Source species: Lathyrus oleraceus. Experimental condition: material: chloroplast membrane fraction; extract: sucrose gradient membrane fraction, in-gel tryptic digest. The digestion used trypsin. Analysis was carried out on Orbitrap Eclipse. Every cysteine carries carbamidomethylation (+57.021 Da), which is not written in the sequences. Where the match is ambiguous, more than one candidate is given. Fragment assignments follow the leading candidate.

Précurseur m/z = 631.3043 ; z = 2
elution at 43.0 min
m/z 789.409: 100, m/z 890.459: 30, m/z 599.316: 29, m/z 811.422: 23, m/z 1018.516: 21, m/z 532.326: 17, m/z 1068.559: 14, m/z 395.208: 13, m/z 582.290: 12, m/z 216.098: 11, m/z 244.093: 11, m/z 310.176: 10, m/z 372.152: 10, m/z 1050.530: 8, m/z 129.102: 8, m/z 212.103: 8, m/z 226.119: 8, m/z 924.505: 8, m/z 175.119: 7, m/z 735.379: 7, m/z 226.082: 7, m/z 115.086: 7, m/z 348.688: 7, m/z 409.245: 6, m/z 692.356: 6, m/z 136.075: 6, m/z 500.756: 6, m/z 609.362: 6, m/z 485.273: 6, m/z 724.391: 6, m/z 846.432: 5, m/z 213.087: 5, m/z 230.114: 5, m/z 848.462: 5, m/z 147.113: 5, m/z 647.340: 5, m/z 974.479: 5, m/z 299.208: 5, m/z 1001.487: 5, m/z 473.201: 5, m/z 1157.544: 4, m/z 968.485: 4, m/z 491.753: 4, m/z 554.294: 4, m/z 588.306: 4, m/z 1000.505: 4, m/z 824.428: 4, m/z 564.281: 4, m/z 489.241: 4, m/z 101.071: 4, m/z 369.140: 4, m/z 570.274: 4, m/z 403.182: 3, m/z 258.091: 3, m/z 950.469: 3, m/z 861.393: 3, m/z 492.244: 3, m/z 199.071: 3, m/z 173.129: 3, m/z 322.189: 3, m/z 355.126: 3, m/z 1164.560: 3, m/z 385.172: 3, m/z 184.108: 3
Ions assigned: y1 +R (175.119), y2 +F (322.189), y4 +PI (532.326), y5 +C (692.356), y6 +P (789.409), y6^2 (395.208), y7 +T (890.459), y8 +Q (1018.516), b2 +NE (244.093), b3 +Q (372.152), b4 +T (473.201), y8-H2O (1000.505), y8-NH3 (1001.487), y8-H2O^2 (500.756), b2-H2O (226.082), b3-NH3 (355.126), a2 (216.098), int. QT-H2O (212.103), int. QT (230.114), int. PC (258.091), immonium Q (101.071)
Proposed peptide: NEQTPCPIFR (prob. 99%)
Chemical formula: C54H84N16O17S | Calculated mass: 1260.5921 Da | Bonds covered: 7 of 9 | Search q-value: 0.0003 | Protein: uracil phosphoribosyltransferase (KIW84_076580, A0A9D5A2K4) | Species: Pisum sativum